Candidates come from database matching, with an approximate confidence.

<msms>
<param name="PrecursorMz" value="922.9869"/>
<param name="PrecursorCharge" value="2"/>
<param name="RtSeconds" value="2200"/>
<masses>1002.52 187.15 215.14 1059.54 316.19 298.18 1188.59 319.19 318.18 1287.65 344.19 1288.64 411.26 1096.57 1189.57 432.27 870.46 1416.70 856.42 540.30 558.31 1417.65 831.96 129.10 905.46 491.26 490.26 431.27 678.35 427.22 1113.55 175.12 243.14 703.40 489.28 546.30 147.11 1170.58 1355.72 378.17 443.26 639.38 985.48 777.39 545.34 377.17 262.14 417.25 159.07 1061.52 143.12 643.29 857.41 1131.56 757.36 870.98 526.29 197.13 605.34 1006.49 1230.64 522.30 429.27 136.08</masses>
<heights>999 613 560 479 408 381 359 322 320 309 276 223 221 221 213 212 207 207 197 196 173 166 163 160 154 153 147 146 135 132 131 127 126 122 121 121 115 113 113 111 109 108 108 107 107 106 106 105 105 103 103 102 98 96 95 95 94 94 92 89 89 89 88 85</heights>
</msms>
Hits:
  TITLEVE(+57.02)PSDTIENVK (prob. 70%)
Neutral mass: 1843.959 Da
Peak labels: 129.10 = y1-H2O, 147.11 = y1, 187.15 = a2, 197.13 = b2-H2O, 215.14 = b2, 243.14 = internal-LE, 298.18 = b3-H2O, 316.19 = b3, 344.19 = internal-TLE, 411.26 = b4-H2O, 429.27 = b4, 443.26 = internal-TLEV, 489.28 = y4, 540.30 = b5-H2O, 558.31 = b5, 639.38 = b6-H2O, 643.29 = internal-PSDTIE, 703.40 = y6, 905.46 = y8, 985.48 = y9-NH3, 1002.52 = y9, 1170.58 = y10-H2O, 1188.59 = y10, 1287.65 = y11, 1416.70 = y12

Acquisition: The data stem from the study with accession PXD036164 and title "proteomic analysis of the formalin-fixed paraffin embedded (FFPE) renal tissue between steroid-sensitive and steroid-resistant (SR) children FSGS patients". Sample from Homo sapiens. Experimental condition: material: kidney biopsy, formalin-fixed paraffin-embedded; clinical group: focal segmental glomerulosclerosis (children). enzyme=trypsin. Peptides were fragmented with HCD and the spectra were recorded on Q Exactive HF.